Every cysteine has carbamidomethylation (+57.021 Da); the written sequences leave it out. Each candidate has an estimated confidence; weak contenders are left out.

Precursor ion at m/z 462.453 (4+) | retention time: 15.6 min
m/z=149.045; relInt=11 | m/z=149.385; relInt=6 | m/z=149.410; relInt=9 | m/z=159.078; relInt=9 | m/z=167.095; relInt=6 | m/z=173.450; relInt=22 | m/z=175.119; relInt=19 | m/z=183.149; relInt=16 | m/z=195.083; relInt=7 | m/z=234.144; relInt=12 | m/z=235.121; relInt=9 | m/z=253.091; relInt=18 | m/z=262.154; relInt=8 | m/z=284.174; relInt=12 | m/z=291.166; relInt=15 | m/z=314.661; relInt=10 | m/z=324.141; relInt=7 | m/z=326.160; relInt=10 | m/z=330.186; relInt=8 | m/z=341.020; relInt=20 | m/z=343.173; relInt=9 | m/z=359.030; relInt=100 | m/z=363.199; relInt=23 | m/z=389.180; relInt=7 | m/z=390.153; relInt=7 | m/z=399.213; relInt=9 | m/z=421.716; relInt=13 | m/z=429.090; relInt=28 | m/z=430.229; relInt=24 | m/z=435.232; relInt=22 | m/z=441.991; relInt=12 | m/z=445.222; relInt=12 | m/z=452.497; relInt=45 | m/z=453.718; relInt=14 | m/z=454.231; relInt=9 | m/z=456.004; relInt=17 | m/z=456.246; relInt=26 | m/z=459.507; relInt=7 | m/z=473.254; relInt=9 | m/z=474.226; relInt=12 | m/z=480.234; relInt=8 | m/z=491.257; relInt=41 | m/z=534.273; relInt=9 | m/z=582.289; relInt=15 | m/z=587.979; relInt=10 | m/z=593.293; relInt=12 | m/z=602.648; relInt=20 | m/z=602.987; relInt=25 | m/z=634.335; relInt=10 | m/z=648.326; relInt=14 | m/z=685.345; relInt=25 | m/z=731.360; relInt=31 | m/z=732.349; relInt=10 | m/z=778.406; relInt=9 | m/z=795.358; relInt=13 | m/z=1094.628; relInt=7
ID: HPLDHECSGEGHQTSR (confidence 0.90)
Modified residues: only the fixed ones
Calculated mass: 1845.7813 Da
Intensity explained: 19%
Cleavages seen: 7 of 15
From protein: AN1-type zinc finger protein 2B (Zfand2b, Q91X58)
Protein positions: 128-143
Organism: Mus musculus
Neutral mass: 1845.783 Da
Residues whose order the peaks leave open: H1-P2, L3-E10
Peak annotations:
m/z=149.045; relInt=11; ann=n/a | m/z=149.385; relInt=6; ann=n/a | m/z=149.410; relInt=9; ann=n/a | m/z=159.078; relInt=9; ann=n/a | m/z=167.095; relInt=6; ann=n/a | m/z=173.450; relInt=22; ann=n/a | m/z=175.119; relInt=19; ann=y1+ | m/z=183.149; relInt=16; ann=n/a | m/z=195.083; relInt=7; ann=n/a | m/z=234.144; relInt=12; ann=n/a | m/z=235.121; relInt=9; ann=b2+ | m/z=253.091; relInt=18; ann=n/a | m/z=262.154; relInt=8; ann=y2+ | m/z=284.174; relInt=12; ann=n/a | m/z=291.166; relInt=15; ann=n/a | m/z=314.661; relInt=10; ann=y5++ | m/z=324.141; relInt=7; ann=n/a | m/z=326.160; relInt=10; ann=n/a | m/z=330.186; relInt=8; ann=n/a | m/z=341.020; relInt=20; ann=n/a | m/z=343.173; relInt=9; ann=y6++ | m/z=359.030; relInt=100; ann=n/a | m/z=363.199; relInt=23; ann=y3+ | m/z=389.180; relInt=7; ann=n/a | m/z=390.153; relInt=7; ann=n/a | m/z=399.213; relInt=9; ann=n/a | m/z=421.716; relInt=13; ann=n/a | m/z=429.090; relInt=28; ann=n/a | m/z=430.229; relInt=24; ann=n/a | m/z=435.232; relInt=22; ann=n/a | m/z=441.991; relInt=12; ann=n/a | m/z=445.222; relInt=12; ann=b4-H2O+ | m/z=452.497; relInt=45; ann=n/a | m/z=453.718; relInt=14; ann=n/a | m/z=454.231; relInt=9; ann=n/a | m/z=456.004; relInt=17; ann=n/a | m/z=456.246; relInt=26; ann=n/a | m/z=459.507; relInt=7; ann=n/a | m/z=473.254; relInt=9; ann=n/a | m/z=474.226; relInt=12; ann=y4-NH3+ | m/z=480.234; relInt=8; ann=n/a | m/z=491.257; relInt=41; ann=y4+ | m/z=534.273; relInt=9; ann=n/a | m/z=582.289; relInt=15; ann=n/a | m/z=587.979; relInt=10; ann=n/a | m/z=593.293; relInt=12; ann=n/a | m/z=602.648; relInt=20; ann=n/a | m/z=602.987; relInt=25; ann=n/a | m/z=634.335; relInt=10; ann=n/a | m/z=648.326; relInt=14; ann=n/a | m/z=685.345; relInt=25; ann=y6+ | m/z=731.360; relInt=31; ann=n/a | m/z=732.349; relInt=10; ann=n/a | m/z=778.406; relInt=9; ann=n/a | m/z=795.358; relInt=13; ann=n/a | m/z=1094.628; relInt=7; ann=n/a

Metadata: Taxonomy: Mus musculus. Sample details: material: cerebral cortex; treatment: naive (no nerve injury); fraction: 5. The proteins underwent trypsin digestion. MS instrument: Orbitrap Fusion | fragmentation: HCD.